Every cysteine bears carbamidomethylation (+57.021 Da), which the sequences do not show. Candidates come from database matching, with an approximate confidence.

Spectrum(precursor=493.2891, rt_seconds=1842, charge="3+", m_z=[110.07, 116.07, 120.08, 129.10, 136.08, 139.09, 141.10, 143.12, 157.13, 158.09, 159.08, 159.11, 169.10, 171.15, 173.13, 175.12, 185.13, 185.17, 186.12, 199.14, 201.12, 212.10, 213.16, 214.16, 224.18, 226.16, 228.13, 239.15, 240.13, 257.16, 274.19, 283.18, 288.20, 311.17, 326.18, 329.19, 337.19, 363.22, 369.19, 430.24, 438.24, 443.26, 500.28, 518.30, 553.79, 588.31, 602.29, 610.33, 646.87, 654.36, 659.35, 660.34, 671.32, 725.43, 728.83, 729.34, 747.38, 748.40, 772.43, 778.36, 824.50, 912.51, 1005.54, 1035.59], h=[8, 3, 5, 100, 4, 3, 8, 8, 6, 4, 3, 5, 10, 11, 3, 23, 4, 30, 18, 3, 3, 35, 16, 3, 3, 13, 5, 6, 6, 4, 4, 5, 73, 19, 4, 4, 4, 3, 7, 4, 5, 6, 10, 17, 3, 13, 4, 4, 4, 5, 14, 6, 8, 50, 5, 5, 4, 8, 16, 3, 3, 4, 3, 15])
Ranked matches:
1. GKASVPNVPKPDLR, probability 99%
Modifications: none
Molecular formula: C65H112N20O19
Monoisotopic mass: 1476.8413 Da
Error: +2.8 ppm
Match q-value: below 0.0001
Measured neutral mass: 1476.845 Da
Fragment assignments: {"y1-NH3": 158.09, "b2-NH3": 169.10, "y1": 175.12, "b2": 186.12, "b3-H2O": 239.15, "b3-NH3": 240.13, "b3": 257.16, "y2": 288.20, "VPN internal": 311.17, "b4-H2O": 326.18, "y6(2+)": 363.22, "PKPD internal": 438.24, "b5": 443.26, "y4": 500.28, "y9(2+)": 518.30, "y12(2+)": 646.87, "b7": 654.36, "y6": 725.43, "y7": 824.50, "y9": 1035.59}

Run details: The sample analysed here came from Streptomyces peucetius subsp. caesius. Protein digestion was performed with trypsin. Instrument and fragmentation method: Q Exactive HF, HCD.